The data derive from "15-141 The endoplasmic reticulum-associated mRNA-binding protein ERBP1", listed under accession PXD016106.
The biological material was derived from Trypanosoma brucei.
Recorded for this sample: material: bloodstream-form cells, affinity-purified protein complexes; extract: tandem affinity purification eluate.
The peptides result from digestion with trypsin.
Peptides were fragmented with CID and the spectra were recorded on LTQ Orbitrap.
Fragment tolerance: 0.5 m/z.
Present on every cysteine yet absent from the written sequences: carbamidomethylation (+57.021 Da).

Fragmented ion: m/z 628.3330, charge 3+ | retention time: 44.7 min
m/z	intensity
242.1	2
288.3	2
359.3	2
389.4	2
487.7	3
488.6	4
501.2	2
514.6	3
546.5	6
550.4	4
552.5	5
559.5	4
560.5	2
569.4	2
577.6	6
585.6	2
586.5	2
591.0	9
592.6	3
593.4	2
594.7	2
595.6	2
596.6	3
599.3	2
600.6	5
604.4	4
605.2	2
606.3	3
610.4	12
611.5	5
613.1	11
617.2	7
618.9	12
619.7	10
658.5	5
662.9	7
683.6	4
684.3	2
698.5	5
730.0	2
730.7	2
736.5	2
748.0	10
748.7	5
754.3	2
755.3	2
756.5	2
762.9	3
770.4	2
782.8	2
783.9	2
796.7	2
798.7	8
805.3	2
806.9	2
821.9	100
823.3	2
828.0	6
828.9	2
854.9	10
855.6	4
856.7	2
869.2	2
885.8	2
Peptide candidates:
1. LDPNDKAAVETAVAEAIR | confident
Mods: none
Elemental formula: C80H135N23O29
Calculated monoisotopic mass: 1881.9796 Da
Precursor error: -1.3 ppm
Backbone bonds with an ion: 7 of 17
Species: Trypanosoma brucei
Observed mass: 1881.977 Da
Marked peaks: 288.3 is y2, 488.6 is y4, 559.5 is y5, 560.5 is y5 13C, 591.0 is y17+++, 658.5 is y6, 683.6 is b6, 798.7 is b16++, 854.9 is b17++, 885.8 is y17++